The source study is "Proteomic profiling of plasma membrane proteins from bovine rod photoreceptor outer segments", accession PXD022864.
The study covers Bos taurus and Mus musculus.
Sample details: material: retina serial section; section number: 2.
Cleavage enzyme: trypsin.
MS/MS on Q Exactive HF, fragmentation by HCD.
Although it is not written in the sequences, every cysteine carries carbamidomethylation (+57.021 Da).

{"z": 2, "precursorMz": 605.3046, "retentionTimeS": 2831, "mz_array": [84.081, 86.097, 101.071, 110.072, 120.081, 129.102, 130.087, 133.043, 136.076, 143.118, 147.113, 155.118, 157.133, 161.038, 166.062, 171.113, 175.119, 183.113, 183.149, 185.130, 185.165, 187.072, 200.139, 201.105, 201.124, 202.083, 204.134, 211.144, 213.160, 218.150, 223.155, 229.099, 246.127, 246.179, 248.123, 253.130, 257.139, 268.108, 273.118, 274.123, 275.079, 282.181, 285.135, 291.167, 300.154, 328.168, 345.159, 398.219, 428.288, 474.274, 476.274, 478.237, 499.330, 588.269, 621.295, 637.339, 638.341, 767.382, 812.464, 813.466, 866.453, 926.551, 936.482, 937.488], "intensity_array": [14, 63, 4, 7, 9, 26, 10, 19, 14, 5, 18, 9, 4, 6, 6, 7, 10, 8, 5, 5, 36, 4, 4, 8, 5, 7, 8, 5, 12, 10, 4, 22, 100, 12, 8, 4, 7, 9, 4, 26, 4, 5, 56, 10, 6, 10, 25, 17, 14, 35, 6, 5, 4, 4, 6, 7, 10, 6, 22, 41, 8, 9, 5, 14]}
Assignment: CLAVEYPMVK
Estimated probability: 0.99
Alternative assignments: none close
Formula: C54H88N12O15S2; Monoisotopic mass: 1208.5934 Da; Precursor error: +1.1 ppm; Bonds covered: 6 of 9; Protein match: Phosducin (Pdc, Q9QW08); Organism: Mus musculus; Peptide ends: one end was not made by the enzyme
Peak identities:
| m/z | ion |
|---|---|
| 84.081 | imm K-17 |
| 86.097 | imm L/I |
| 129.102 | y1-18 |
| 130.087 | y1-17 |
| 133.043 | a1 |
| 136.076 | imm Y |
| 147.113 | y1 |
| 246.127 | a2 |
| 246.179 | y2 |
| 274.123 | b2 |
| 300.154 | AVE internal |
| 328.168 | PMV internal |
| 345.159 | b3 |
| 474.274 | y4 |
| 637.339 | y5 |
| 936.482 | y8 |